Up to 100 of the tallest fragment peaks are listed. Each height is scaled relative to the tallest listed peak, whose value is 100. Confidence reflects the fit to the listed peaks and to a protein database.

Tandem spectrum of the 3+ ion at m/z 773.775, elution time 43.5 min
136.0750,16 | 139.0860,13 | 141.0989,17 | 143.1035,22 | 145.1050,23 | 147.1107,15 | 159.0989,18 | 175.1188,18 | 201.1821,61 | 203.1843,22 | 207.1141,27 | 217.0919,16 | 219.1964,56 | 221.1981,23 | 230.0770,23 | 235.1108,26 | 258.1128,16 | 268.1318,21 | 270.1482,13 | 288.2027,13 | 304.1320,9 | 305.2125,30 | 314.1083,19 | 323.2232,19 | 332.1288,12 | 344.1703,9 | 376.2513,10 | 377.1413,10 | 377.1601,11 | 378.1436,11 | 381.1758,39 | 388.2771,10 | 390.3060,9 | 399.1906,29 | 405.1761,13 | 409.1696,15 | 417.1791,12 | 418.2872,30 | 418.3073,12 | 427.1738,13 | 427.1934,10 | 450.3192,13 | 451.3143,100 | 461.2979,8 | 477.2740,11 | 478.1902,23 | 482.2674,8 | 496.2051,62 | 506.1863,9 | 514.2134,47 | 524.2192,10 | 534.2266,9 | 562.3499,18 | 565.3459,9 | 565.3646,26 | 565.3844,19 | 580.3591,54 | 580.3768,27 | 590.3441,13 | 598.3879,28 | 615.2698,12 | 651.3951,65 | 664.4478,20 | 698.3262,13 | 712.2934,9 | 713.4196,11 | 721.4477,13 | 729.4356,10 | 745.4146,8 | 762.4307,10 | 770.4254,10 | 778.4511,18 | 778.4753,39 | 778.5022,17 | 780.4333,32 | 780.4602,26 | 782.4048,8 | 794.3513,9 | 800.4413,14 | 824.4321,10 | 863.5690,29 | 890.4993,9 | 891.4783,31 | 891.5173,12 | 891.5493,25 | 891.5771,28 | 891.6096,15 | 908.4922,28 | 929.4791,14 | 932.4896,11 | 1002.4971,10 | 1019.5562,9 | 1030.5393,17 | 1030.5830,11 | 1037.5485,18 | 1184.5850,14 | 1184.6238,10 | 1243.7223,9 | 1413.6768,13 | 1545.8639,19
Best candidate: [iTRAQ8plex]-IFVGGLPSTITESDFK[iTRAQ8plex]
Posterior probability: 0.99
Modifications: an iTRAQ 8-plex tag on the N-terminus and an iTRAQ 8-plex tag on K16
Molecular formula: C93[13C]14H171N23[15N]2O31
Theoretical neutral mass: 2318.2983 Da
Explained intensity: 18%
Bonds covered: 10 of 15
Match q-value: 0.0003
Stretches of unproven order: I1-F2, V3-G4, P7-I10
Fragment ions:
y1	451.3143
b5	778.4753
whole tag	305.2125
y2	598.3879
y2-18	580.3768
b2	565.3646
b6	891.5493
y6	1030.5393
y5	929.4791
y4	800.4413
b4	721.4477
y3	713.4196
y11-18^2	762.4307
a1	390.3060

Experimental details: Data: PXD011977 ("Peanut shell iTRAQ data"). Sampled organism(s): Arachis hypogaea. The sample: run type: fraction series; material: shell; extract: high-pH reversed-phase peptide fraction; itraq channels: mixed treatment conditions. The digesting enzyme was trypsin. Run on TripleTOF 5600.